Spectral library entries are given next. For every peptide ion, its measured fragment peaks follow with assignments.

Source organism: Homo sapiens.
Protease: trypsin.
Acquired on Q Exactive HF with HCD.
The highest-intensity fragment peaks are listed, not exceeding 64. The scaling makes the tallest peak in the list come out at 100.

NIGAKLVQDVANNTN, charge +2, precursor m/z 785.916
120.0807 | 18
129.1026 | 79
130.0501 | 14
133.0611 | 19 [y1]
136.0759 | 22
136.7249 | 9
137.6407 | 9
147.0765 | 34
166.7556 | 9
183.1128 | 15
186.0780 | 10
186.0874 | 24 [internal-AN]
199.0712 | 13
199.1086 | 12
200.1395 | 100 [a2]
201.1237 | 13
215.1389 | 11
216.0983 | 45 [y2-18]
217.0825 | 12 [y2-17]
218.1132 | 16
226.1189 | 19
228.1346 | 34 [b2]
229.1187 | 12
234.1085 | 29 [y2]
285.1558 | 18 [b3]
303.0438 | 90
303.0648 | 14
313.1143 | 17
330.1400 | 29 [y3-18]
331.1241 | 22 [y3-17]
356.1932 | 15 [b4]
408.3882 | 9
408.4344 | 12
408.4686 | 11
445.1682 | 13 [y4-17]
467.2638 | 12 [b5-17]
471.7437 | 11
484.2859 | 11 [b5]
597.3747 | 25 [b6]
696.4391 | 37 [b7]
712.2053 | 22
712.2673 | 14
811.4673 | 16
939.5256 | 19 [b9]
941.1583 | 11
1058.5271 | 24
1064.6208 | 12
1223.6732 | 13 [b12]
1266.8138 | 11
1331.3939 | 11
Probability correct: 99%

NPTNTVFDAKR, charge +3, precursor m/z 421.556
120.0811 | 85 [imm(F)]
126.0552 | 7
129.0660 | 8
129.1025 | 97
130.0502 | 9
130.0863 | 19
136.0760 | 29
147.1129 | 24
159.1131 | 29
160.0432 | 11
167.0816 | 8
173.1286 | 17
175.1192 | 49 [y1]
176.0918 | 8
181.0973 | 8
184.1079 | 10 [a2]
186.0880 | 9
187.1076 | 14
187.1442 | 8
187.6292 | 17 [y3^2]
195.0766 | 10 [b2-17]
201.1235 | 10
205.9491 | 18
205.9611 | 100
209.0921 | 18
211.1442 | 11
212.1034 | 9 [b2]
216.0982 | 14
228.1338 | 7
229.0934 | 14
231.0972 | 13
240.1345 | 18
243.1088 | 7
246.1194 | 9
254.1140 | 7
260.1980 | 9
262.0820 | 7
263.1021 | 10
263.1462 | 22
279.0977 | 11
286.1148 | 11
294.1453 | 7
303.0455 | 26
303.2143 | 16 [y2]
306.1088 | 11
318.6762 | 11 [y5^2]
337.1500 | 8
367.2340 | 12
374.2514 | 51 [y3]
396.1870 | 7
406.1713 | 7
407.0478 | 7
434.1686 | 8
438.2086 | 7
442.2765 | 22
466.1949 | 9
487.3217 | 8
489.2775 | 61 [y4]
598.3549 | 9
627.3452 | 7
636.3470 | 94 [y5]
686.4081 | 7
735.4146 | 11 [y6]
744.6803 | 6
Probability correct: 99%

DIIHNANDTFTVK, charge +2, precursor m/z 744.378
120.0811 | 46 [imm(F)]
126.0556 | 10
129.1025 | 100 [y1-18]
130.0865 | 33 [y1-17]
136.0758 | 32
143.1179 | 17
147.1129 | 33 [y1]
155.0815 | 14
166.0862 | 9
169.9210 | 9
175.1191 | 14
185.0925 | 10
186.0870 | 12
199.1076 | 11
201.1235 | 59 [a2]
207.1128 | 16
209.0900 | 9
212.1036 | 10
213.1230 | 9
213.4589 | 8
226.0834 | 10
229.1190 | 44 [b2]
231.1105 | 8
240.1345 | 10
242.1868 | 9
244.0933 | 10
245.0766 | 14
246.1813 | 17 [y2]
246.4460 | 9
248.2739 | 8
250.1184 | 12
251.1502 | 20
252.1093 | 18
258.1069 | 14
302.5186 | 9
303.0411 | 45
303.0635 | 20
347.2284 | 16 [y3]
406.6177 | 9
479.2586 | 21 [b4]
494.2977 | 17 [y4]
573.7779 | 15 [y10^2]
593.3014 | 12 [b5]
595.3441 | 23 [y5]
631.3909 | 11
638.3378 | 32
680.3008 | 13
710.3076 | 16
710.3697 | 14 [y6]
717.4012 | 9
817.4606 | 10
843.4384 | 15
893.4093 | 13 [b8]
895.4500 | 23 [y8]
1009.4973 | 49 [y9]
1010.4751 | 13
1081.4292 | 11
1093.3859 | 9
1128.5276 | 11 [y10-18]
1146.5524 | 24 [y10]
1178.6136 | 48
1224.5659 | 15 [b11-18]
1275.6649 | 22
1446.0826 | 9
Probability correct: 99%